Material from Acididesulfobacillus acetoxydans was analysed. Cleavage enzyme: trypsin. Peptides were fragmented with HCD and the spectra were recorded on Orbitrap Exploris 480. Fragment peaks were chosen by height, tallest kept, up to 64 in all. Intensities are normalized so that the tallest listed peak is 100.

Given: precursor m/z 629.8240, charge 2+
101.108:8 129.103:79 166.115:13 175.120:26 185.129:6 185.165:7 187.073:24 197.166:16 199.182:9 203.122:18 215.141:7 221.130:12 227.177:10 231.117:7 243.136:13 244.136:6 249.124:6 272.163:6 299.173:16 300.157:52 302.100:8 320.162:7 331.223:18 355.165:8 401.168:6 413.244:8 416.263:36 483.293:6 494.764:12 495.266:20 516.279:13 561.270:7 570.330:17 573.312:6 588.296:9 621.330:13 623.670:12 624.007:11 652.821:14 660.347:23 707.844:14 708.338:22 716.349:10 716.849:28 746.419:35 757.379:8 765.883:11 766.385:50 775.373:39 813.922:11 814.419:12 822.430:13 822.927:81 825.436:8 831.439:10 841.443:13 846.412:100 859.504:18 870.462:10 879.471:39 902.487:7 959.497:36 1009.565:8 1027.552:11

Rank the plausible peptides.
DALIADSAQAAGR (99%)

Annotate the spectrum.
m/z 175.120: y1+
m/z 573.312: y6+
m/z 660.347: y7+
m/z 775.373: y8+
m/z 846.412: y9+
m/z 959.497: y10+
m/z 187.073: b2+
m/z 300.157: b3+
m/z 413.244: b4+
m/z 757.379: b8+
m/z 272.163: a3+

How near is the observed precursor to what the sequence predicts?
Taking 629.8229 as the calculated m/z, the error equals +1.7 ppm.

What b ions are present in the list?
b2, b3, b4 and b8.

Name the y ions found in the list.
y1, y6, y7, y8, y9 and y10.

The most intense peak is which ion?
The peak at m/z 846.412 is assigned to y9+, which represents the last 9 residues (ADSAQAAGR), charge 1+.